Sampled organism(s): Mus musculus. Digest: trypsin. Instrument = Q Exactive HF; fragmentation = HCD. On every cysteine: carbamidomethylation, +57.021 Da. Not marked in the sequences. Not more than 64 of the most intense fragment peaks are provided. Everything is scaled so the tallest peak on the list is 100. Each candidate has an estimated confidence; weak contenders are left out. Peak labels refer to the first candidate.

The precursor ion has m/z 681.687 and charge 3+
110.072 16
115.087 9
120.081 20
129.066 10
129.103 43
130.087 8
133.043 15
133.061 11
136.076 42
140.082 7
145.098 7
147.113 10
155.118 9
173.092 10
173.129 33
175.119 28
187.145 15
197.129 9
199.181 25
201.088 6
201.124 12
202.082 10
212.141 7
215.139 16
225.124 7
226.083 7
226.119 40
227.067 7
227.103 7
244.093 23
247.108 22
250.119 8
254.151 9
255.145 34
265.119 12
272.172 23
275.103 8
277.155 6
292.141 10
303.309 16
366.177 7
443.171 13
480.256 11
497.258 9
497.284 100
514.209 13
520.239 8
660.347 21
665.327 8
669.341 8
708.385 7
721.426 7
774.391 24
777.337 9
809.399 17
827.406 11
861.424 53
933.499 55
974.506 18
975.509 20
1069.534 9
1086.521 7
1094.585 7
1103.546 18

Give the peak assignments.
175.119 y1 | 272.172 y2 | 497.284 y4 | 660.347 y5 | 774.391 y6 | 861.424 y7 | 974.506 y8 | 1103.546 y9 | 669.341 b6 | 827.406 b8 | 1069.534 b10 | 255.145 y2-NH3 | 480.256 y4-NH3 | 1086.521 y9-NH3 | 809.399 b8-H2O | 199.181 a2 | 173.129 int. SI-CO | 201.124 int. SI | 202.082 int. SN | 226.119 int. PQ | 443.171 int. CGPQ | 133.043 imm(C(cam)) | 136.076 imm(Y) | 975.509 y8 M+1

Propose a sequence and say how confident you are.
LLCGPQASIEISNYPQPR, probability 99%